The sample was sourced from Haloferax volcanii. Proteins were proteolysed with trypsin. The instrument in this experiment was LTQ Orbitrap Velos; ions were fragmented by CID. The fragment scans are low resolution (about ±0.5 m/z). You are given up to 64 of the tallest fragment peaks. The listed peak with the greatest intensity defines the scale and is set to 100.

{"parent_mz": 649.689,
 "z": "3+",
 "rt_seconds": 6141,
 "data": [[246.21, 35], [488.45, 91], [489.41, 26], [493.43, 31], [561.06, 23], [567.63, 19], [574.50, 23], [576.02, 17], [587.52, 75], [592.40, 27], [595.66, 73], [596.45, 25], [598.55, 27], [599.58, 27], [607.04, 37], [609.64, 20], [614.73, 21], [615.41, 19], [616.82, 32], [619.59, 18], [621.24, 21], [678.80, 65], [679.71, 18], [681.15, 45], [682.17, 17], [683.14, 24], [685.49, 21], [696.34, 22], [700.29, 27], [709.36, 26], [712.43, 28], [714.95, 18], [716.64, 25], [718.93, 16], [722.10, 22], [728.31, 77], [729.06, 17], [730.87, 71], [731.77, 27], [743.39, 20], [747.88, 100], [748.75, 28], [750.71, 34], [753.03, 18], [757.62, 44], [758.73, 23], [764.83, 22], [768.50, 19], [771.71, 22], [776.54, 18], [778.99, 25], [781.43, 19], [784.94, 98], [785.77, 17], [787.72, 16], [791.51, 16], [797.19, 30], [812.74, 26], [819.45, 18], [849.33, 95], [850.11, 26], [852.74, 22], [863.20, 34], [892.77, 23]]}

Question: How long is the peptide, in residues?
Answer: 17 residues in total.

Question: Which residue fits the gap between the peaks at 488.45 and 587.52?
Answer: Gap 99.07: valine (V), residue mass 99.07.

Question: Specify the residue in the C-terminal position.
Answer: Arginine, i.e. R.

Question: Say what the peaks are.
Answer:
246.21: y2
488.45: y4
587.52: y5
757.62: y7
678.80: y12²⁺
728.31: y13²⁺
784.94: y14²⁺
849.33: y15²⁺
892.77: y16²⁺
493.43: b4
592.40: b5
681.15: b12²⁺
730.87: b13²⁺
595.66: y16³⁺ or b10²⁺
489.41: y4 M+1
758.73: y7 M+1

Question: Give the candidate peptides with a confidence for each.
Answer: YSELVNKLDQLGVIEAR
Probability correct: 0.98